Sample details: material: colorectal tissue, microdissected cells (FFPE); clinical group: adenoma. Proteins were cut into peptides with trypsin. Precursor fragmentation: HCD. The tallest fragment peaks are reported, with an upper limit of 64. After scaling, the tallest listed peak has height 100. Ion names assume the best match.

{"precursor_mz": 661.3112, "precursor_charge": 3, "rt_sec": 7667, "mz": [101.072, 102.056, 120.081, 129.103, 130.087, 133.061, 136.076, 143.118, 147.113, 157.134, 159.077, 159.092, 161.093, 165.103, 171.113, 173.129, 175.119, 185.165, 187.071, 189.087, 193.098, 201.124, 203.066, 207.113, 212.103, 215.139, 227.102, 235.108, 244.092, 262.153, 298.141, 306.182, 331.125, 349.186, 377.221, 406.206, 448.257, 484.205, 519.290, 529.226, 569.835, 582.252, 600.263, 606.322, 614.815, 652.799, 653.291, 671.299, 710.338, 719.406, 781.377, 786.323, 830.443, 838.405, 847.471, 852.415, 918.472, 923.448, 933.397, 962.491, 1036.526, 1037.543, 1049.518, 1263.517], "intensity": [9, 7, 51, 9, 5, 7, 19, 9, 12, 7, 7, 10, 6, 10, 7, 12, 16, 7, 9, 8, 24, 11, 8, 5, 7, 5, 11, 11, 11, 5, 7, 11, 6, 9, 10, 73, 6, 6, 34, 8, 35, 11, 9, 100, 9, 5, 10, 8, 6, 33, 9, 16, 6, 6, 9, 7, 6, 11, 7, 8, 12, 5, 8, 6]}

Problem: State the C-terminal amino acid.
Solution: Arginine (R).

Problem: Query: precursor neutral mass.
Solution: A neutral mass of 1980.912 Da follows from (m/z − 1.00728) × 3.

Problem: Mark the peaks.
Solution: 175.119 [y1], 262.153 [y2], 349.186 [y3], 406.206 [y4], 519.290 [y5], 606.322 [y6], 719.406 [y7], 847.471 [y8], 962.491 [y9], 1049.518 [y10], 189.087 [b2], 529.226 [b6], 600.263 [b7], 671.299 [b8], 786.323 [b9], 933.397 [b10], 1263.517 [b13], 830.443 [y8-NH3], 582.252 [b7-H2O], 653.291 [b8-H2O], 161.093 [a2], 143.118 [internal LG-CO], 159.077 [internal AD-CO], 171.113 [internal LG], 173.129 [internal LS-CO], 187.071 [internal AD], 201.124 [internal LS], 203.066 [internal SD], 207.113 [internal FS-CO], 212.103 [internal GGP], 227.102 [internal PE], 235.108 [internal FS], 244.092 [internal DQ], 298.141 [internal PEA], 331.125 [internal SDQ], 484.205 [internal PEAAD], 101.072 [Imm-Q], 102.056 [Imm-E], 120.081 [Imm-F]

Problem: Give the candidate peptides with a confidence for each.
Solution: TSGGPEAADFSDQLSLGSSR (near certain, 99%)

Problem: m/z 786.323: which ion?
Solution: Ion: b9. m/z: 786.323. Corresponds to the first 9 residues (TSGGPEAAD), charge 1+.

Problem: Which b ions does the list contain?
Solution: b2, b6, b7, b8, b9, b10 and b13.